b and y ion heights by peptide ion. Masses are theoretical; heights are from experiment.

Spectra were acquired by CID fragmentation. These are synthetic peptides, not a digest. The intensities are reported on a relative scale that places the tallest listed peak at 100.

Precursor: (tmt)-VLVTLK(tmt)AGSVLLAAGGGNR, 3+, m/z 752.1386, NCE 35
-----
#1 230.617 32 = y5++
#2 301.654 12 = y7++
#3 329.239 24 = b1+
#4 414.738 8 = y9++
#5 442.323 24 = b2+
#6 460.226 12 = y5+
#7 464.272 4 = y10++
#8 531.263 20 = y6+
#9 536.299 4 = y12++
#10 541.391 28 = b3+
#11 556.894 64 = b6++
#12 571.817 8 = y13++
#13 592.413 32 = b7++
#14 602.300 32 = y7+
#15 620.923 16 = b8++
#16 642.439 24 = b4+
#17 664.439 56 = b9++
#18 713.974 76 = b10++
#19 715.385 52 = y8+
#20 755.523 12 = b5+
#21 770.516 52 = b11++
#22 806.988 24 = y15++
#23 827.058 64 = b12++
#24 828.469 52 = y9+
#25 857.512 52 = y16++
#26 862.576 56 = b13++
#27 898.095 32 = b14++
#28 907.047 48 = y17++
#29 926.605 16 = b15++
#30 927.537 16 = y10+
#31 955.116 8 = b16++
#32 963.589 100 = y18++
#33 983.627 4 = b17++
#34 1014.569 20 = y11+
#35 1040.648 32 = b18++
#36 1071.591 24 = y12+
#37 1142.628 24 = y13+
-----

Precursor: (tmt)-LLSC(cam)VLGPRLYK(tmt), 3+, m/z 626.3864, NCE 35
-----
#1 343.254 23 = b1+
#2 376.276 17 = y1+
#3 453.292 6 = y5++
#4 456.338 15 = b2+
#5 481.803 11 = y6++
#6 538.345 9 = y7++
#7 539.339 36 = y2+
#8 543.370 9 = b3+
#9 587.879 9 = y8++
#10 613.368 19 = b9++
#11 652.423 28 = y3+
#12 667.894 9 = y9++
#13 669.910 4 = b10++
#14 703.401 26 = b4+
#15 711.410 51 = y10++
#16 751.442 9 = b11++
#17 767.952 100 = y11++
#18 802.469 34 = b5+
#19 915.553 26 = b6+
#20 962.598 4 = y6+
#21 972.575 15 = b7+
#22 1075.682 2 = y7+
-----

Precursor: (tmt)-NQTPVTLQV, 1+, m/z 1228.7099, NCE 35
-----
#1 344.213 4 = b1+
#2 460.277 4 = y4+
#3 472.272 33 = b2+
#4 573.319 100 = b3+
#5 656.398 13 = y6+
#6 670.372 4 = b4+
#7 757.445 2 = y7+
#8 769.441 53 = b5+
#9 870.488 53 = b6+
#10 983.572 42 = b7+
#11 1111.631 27 = b8+
-----

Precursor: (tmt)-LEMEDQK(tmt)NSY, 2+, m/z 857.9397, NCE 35
-----
#1 343.254 16 = b1+
#2 472.297 39 = b2+
#3 556.775 1 = y7++
#4 603.337 16 = b3+
#5 666.865 35 = b7++
#6 723.887 64 = b8++
#7 732.380 31 = b4+
#8 740.414 16 = y4+
#9 767.403 55 = b9++
#10 847.407 100 = b5+
#11 868.473 90 = y5+
#12 975.465 14 = b6+
#13 983.500 30 = y6+
#14 1112.542 18 = y7+
#15 1243.583 41 = y8+
#16 1332.723 2 = b7+
#17 1372.625 27 = y9+
-----

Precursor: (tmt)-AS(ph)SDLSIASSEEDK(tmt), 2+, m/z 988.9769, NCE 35
-----
#1 301.207 6 = b1+
#2 376.276 100 = y1+
#3 468.206 6 = b2+
#4 491.303 17 = y2+
#5 554.290 6 = y8++
#6 555.238 5 = b3+
#7 620.345 22 = y3+
#8 670.265 45 = b4+
#9 749.388 10 = y4+
#10 755.378 10 = y12++
#11 783.349 38 = b5+
#12 836.420 25 = y5+
#13 838.877 2 = y13++
#14 870.381 5 = b6+
#15 923.452 51 = y6+
#16 994.489 31 = y7+
#17 1054.502 26 = b8+
#18 1107.573 29 = y8+
#19 1141.534 2 = b9+
#20 1194.605 58 = y9+
#21 1228.566 1 = b10+
#22 1307.689 91 = y10+
#23 1357.609 5 = b11+
#24 1422.716 12 = y11+
#25 1486.651 8 = b12+
#26 1509.748 33 = y12+
#27 1601.678 34 = b13+
#28 1676.747 2 = y13+
-----

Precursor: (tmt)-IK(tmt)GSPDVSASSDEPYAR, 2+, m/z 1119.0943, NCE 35
-----
#1 343.254 2 = b1+
#2 506.272 40 = y4+
#3 621.877 1 = b8++
#4 635.315 65 = y5+
#5 648.789 2 = y12++
#6 657.395 2 = b9++
#7 700.512 11 = b2+
#8 740.831 1 = y14++
#9 744.427 4 = b11++
#10 750.342 7 = y6+
#11 757.534 8 = b3+
#12 801.941 8 = b12++
#13 837.374 3 = y7+
#14 844.566 15 = b4+
#15 866.462 4 = b13++
#16 914.988 4 = b14++
#17 924.406 6 = y8+
#18 941.618 1 = b5+
#19 947.971 15 = y16++
#20 995.443 5 = y9+
#21 996.520 13 = b15++
#22 1032.038 14 = b16++
#23 1056.645 86 = b6+
#24 1082.475 23 = y10+
#25 1155.714 7 = b7+
#26 1181.543 62 = y11+
#27 1242.746 5 = b8+
#28 1296.570 3 = y12+
#29 1313.783 4 = b9+
#30 1393.623 14 = y13+
#31 1400.815 4 = b10+
#32 1480.655 5 = y14+
#33 1487.847 5 = b11+
#34 1537.677 15 = y15+
#35 1602.874 100 = b12+
#36 1731.917 30 = b13+
#37 1828.969 1 = b14+
#38 1894.934 8 = y16+
#39 1992.033 2 = b15+
-----

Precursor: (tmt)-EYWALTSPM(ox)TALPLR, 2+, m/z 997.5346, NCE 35
-----
#1 359.213 29 = b1+
#2 385.256 14 = y3+
#3 522.276 43 = b2+
#4 670.425 14 = y6+
#5 708.355 71 = b3+
#6 779.393 100 = b4+
#7 892.477 100 = b5+
#8 914.513 57 = y8+
#9 1080.556 29 = b7+
#10 1102.593 43 = y10+
#11 1215.677 29 = y11+
#12 1286.714 29 = y12+
#13 1472.793 29 = y13+
#14 1635.856 14 = y14+
-----